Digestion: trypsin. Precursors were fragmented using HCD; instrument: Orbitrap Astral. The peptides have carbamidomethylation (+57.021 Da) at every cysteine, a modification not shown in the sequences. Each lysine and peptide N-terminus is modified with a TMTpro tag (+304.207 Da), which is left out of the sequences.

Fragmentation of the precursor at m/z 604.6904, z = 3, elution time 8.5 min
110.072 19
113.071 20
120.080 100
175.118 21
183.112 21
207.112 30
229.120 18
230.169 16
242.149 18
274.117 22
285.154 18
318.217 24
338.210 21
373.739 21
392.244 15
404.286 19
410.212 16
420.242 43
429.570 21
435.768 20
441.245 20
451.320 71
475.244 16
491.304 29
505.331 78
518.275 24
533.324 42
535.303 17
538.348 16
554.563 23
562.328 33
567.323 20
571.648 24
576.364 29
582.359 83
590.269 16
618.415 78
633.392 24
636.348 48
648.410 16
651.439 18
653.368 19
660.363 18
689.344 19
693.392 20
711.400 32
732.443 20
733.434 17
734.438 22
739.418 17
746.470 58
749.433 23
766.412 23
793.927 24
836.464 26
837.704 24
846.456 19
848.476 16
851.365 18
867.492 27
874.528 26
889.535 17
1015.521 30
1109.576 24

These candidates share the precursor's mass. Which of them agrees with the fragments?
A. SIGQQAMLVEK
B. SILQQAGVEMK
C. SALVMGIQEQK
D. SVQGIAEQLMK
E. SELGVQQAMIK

SILQQAGVEMK, listed as B.

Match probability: 0.99
Ion assignments: 392.244 -> b(1), 441.245 -> int LQQA, 451.320 -> y(1), 505.331 -> b(2), 582.359 -> y(2), 618.415 -> b(3), 693.392 -> y(3)-H2O, 711.400 -> y(3), 746.470 -> b(4), 867.492 -> y(5), 874.528 -> b(5)